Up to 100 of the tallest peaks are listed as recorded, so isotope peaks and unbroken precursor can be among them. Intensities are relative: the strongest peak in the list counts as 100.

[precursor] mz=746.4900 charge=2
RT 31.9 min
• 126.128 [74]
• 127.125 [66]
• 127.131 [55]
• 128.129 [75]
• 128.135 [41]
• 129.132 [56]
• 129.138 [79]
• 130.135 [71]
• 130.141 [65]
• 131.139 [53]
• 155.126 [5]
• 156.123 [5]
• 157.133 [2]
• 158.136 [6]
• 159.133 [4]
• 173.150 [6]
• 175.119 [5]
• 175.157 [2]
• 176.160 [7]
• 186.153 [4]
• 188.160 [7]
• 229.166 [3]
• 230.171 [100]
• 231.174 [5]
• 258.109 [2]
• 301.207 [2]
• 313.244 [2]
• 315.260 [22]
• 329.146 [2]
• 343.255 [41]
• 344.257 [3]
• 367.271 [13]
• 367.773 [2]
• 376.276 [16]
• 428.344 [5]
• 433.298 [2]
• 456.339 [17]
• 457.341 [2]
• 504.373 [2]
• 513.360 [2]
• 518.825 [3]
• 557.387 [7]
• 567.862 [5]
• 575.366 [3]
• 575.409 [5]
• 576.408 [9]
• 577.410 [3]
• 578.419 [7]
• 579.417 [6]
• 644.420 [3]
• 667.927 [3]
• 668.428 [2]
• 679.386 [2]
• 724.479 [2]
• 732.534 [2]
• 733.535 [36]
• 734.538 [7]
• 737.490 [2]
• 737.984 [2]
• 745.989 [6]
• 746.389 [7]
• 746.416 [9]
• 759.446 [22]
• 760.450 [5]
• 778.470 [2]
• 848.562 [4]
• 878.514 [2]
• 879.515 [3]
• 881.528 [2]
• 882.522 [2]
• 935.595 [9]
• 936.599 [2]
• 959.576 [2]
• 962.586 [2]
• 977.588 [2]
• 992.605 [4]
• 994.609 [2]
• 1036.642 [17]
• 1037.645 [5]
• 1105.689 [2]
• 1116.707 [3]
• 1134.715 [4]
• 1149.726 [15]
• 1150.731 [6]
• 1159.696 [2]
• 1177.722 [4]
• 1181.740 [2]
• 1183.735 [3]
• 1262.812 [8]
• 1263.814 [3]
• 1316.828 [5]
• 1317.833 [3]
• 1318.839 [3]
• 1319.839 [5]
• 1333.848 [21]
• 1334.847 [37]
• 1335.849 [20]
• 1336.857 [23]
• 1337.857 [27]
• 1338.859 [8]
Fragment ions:
y1 +K(tmt)	376.276
y2 +K(tmt)	733.535
y3 +D	848.562
y4 +S	935.595
y5 +T	1036.642
y5^2+	518.825
y6 +I	1149.726
y6^2+	575.366
b1 +(tmt)-L	343.255
b2 +I	456.339
b3 +T	557.387
b4 +S	644.420
b5 +D	759.446
b6 +K(tmt)	1116.707
a1	315.260
a2	428.344
prec-18^2+	737.490
whole tag	230.171
tag reporter	126.128
tag reporter	127.125
tag reporter	127.131
tag reporter	128.129
tag reporter	128.135
tag reporter	129.132
tag reporter	129.138
tag reporter	130.135
tag reporter	130.141
tag reporter	131.139
whole tag 13C	231.174
b1 13C	344.257
b2 13C	457.341
y2 13C	734.538
b5 13C	760.450
y4 13C	936.599
y5 13C	1037.645
y6 13C	1150.731
Peptide: (tmt)-LITSDK(tmt)K(tmt)
Assignment confidence: 99%
Calculated monoisotopic mass: 1490.9641 Da | Backbone bonds with an ion: 6 of 6 | Protein match: Succinate--CoA ligase [ADP-forming] subunit beta, mitochondrial (Sucla2, Q9Z2I9) | Organism: Mus musculus | Observed mass: 1490.965 Da | Order not fixed by the main ion series: none

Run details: Source species: Mus musculus. Sample details: material: skeletal muscle. Proteolysis: trypsin. Note that the instrument was Q Exactive HF.